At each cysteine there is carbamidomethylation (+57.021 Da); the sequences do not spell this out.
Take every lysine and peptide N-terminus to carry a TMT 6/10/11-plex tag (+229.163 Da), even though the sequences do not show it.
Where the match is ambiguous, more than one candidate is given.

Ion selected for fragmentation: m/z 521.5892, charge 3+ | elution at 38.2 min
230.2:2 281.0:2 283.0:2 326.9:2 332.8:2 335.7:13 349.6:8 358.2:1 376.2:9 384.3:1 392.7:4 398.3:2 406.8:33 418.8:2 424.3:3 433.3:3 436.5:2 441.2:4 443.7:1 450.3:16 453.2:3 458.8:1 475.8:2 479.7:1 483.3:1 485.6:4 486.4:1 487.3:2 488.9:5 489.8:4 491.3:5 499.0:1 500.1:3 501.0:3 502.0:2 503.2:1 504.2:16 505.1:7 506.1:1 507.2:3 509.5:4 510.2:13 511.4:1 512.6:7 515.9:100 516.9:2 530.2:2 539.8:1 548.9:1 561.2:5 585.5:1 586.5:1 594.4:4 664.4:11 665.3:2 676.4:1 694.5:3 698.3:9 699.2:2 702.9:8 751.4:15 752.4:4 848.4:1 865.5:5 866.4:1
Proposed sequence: GNCHNSCQK 99%
Modified residues: only the fixed ones | Chemical formula: C56[13C]8H105N19[15N]2O20S2 | Protein match: Latent-transforming growth factor beta-binding protein 1 (Ltbp1, Q00918) | Taxon: Rattus norvegicus | Observed mass: 1561.746 Da | Residues the ladder does not order: G1-C3
Peak annotations:
  332.8 y3(2+)
  349.6 b4(2+)
  376.2 y1 or y4(2+)
  406.8 b5(2+)
  433.3 y5(2+)
  441.2 b6-H2O(2+)
  450.3 b6(2+)
  504.2 y2
  505.1 y2 M+1
  515.9 parent-H2O(3+)
  561.2 b3
  594.4 b8(2+)
  664.4 y3
  665.3 y3 M+1
  698.3 b4
  699.2 b4 M+1
  751.4 y4
  752.4 y4 M+1
  865.5 y5
  866.4 y5 M+1

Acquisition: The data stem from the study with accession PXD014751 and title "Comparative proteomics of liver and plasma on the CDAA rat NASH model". The sample comes from Rattus norvegicus. The sample: strain: Han Wistar (RjHan:WI); time: 12 weeks on diet; diet: CDAA and CSAA animals mixed in one TMT plex. The protease used was trypsin. Precursors were fragmented using CID; instrument: Orbitrap Fusion Lumos. The fragment scans are low resolution (about ±0.5 m/z).